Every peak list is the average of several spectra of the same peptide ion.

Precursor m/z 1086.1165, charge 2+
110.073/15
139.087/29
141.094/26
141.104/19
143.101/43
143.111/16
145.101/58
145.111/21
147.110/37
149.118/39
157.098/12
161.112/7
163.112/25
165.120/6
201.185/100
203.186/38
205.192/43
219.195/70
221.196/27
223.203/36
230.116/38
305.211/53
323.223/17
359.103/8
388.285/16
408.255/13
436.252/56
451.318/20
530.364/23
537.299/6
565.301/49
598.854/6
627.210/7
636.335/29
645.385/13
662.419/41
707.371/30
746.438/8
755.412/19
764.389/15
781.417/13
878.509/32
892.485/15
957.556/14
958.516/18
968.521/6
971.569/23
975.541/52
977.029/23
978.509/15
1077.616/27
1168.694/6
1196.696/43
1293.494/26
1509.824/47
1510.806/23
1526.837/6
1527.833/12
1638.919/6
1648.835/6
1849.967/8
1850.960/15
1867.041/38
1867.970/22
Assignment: (itraq8)-MEAAGK(itraq8)PTDK(itraq8)PN [0.99]
Mods: an iTRAQ 8-plex tag on the N-terminus, an iTRAQ 8-plex tag on K6 and an iTRAQ 8-plex tag on K10
Formula: C73[13C]21H159N24[15N]3O28S
Calculated monoisotopic mass: 2170.2184 Da
Explained intensity: 41%
Order not shown by the fragments: T8-D9, P11-N12
Fragment annotation:
y2	230.116
cleaved tag	305.211
a1	408.255
b1	436.252
a2	537.299
b2	565.301
b6^2+	598.854
b3	636.335
y3-NH3	645.385
y3	662.419
b4	707.371
int K(itraq8)PTD	746.438
b9^2+	755.412
b5	764.389
y5	878.509
y6-H2O	957.556
y6-NH3	958.516
b10^2+	971.569
y6	975.541
prec-NH3^2+	1077.616
a6	1168.694
b6	1196.696
b9	1509.824
b9 isotope	1510.806

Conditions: Organism(s): Escherichia coli. The fragmentation method was HCD.